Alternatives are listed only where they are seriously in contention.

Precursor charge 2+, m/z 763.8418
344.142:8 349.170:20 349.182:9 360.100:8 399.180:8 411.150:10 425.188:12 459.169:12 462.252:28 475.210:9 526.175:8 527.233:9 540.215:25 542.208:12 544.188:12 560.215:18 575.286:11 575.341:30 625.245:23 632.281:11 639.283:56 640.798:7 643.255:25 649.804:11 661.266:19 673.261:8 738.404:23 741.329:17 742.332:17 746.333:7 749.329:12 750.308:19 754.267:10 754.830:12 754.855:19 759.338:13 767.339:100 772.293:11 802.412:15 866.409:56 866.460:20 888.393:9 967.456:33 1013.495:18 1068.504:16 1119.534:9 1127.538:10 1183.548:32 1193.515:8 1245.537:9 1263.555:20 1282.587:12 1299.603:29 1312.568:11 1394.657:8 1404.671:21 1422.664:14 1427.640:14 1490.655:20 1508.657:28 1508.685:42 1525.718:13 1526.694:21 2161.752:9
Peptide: VDEDTTVQVDMM(+15.99)K
ID confidence: 50%
Other contenders: VDEDTTVQVDM(+15.99)MK (45%)
Observed mass: 1525.669 Da
What each peak is for the first candidate: b3 at 344.142 | internal DED at 360.100 | y3 at 425.188 | b4 at 459.169 | y4 at 540.215 | b5-H2O at 542.208 | b5 at 560.215 | y5-CH4SO at 575.286 | y5 at 639.283 | b6-H2O at 643.255 | b6 at 661.266 | y6-H2O at 749.329 | y6-NH3 at 750.308 | parent-H2O++ at 754.830 | y6 at 767.339 | y7-CH4SO at 802.412 | y7 at 866.409 | b8 at 888.393 | y8 at 967.456 | y9 at 1068.504 | y10-CH4SO at 1119.534 | y11 at 1312.568
Apparently also in the isolation window: DLNGNM(+15.99)QYLLDSK (2+), giving y3 at 349.170 | y4 at 462.252 | y5 at 575.341 | y6 at 738.404 | y7 at 866.460 | y8 at 1013.495 | y9 at 1127.538

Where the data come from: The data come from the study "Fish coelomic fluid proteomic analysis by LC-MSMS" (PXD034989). Proteolysis: trypsin. Spectrometer: timsTOF Pro.